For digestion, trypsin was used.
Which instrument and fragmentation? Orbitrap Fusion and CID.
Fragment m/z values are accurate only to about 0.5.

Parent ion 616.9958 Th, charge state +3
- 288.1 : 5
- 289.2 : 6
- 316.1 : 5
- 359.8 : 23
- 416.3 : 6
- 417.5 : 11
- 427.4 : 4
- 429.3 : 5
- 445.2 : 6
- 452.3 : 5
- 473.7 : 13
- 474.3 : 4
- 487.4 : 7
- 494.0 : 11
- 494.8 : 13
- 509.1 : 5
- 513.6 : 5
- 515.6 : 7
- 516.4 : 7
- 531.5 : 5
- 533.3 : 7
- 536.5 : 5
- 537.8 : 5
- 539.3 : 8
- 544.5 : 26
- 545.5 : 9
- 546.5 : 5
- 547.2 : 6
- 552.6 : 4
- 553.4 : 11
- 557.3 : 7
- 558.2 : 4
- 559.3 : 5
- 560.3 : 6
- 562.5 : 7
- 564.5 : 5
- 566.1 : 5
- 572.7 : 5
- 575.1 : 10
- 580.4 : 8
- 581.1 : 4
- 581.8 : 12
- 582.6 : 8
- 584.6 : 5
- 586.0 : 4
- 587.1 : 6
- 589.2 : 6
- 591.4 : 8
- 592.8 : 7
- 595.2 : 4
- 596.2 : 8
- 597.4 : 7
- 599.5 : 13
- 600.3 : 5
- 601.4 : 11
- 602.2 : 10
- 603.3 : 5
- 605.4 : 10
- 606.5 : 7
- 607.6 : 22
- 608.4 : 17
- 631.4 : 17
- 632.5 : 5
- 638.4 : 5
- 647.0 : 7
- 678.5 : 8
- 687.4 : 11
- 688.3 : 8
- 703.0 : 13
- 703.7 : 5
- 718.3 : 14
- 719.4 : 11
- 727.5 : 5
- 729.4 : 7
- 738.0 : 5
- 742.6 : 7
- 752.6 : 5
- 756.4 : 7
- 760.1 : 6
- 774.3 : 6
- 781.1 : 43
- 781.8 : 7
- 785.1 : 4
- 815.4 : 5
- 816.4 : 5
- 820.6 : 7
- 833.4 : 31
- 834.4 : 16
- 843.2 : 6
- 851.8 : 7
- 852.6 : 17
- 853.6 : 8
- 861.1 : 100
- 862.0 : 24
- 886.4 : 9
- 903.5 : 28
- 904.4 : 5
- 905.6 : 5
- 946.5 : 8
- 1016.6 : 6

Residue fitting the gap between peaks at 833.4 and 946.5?
A difference of 113.1 is observed; it matches leucine or isoleucine (L/I), residue mass 113.1.

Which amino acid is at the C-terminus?
It is arginine (R).

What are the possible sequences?
KC[Carbamidomethyl]GVELSEIDSSGAKLR
P(correct): 99%

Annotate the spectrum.
289.2 -> b2 | 359.8 -> y7++ | 416.3 -> y3 | 417.5 -> y8++ | 445.2 -> b4 | 473.7 -> y9++ | 487.4 -> y4 | 544.5 -> y5 | 545.5 -> y5 13C | 581.8 -> y11++ | 631.4 -> y6 | 632.5 -> y6 13C | 687.4 -> b6 | 703.0 -> y13++ | 718.3 -> y7 | 781.1 -> y15++ | 833.4 -> y8 | 834.4 -> y8 13C | 861.1 -> y16++ | 903.5 -> b8 | 904.4 -> b8 13C | 946.5 -> y9 | 1016.6 -> b9

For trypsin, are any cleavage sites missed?
Count: 2. Location: after K1 and K15.

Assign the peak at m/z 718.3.
m/z 718.3 represents y7, namely the last 7 residues (SSGAKLR), charge 1+.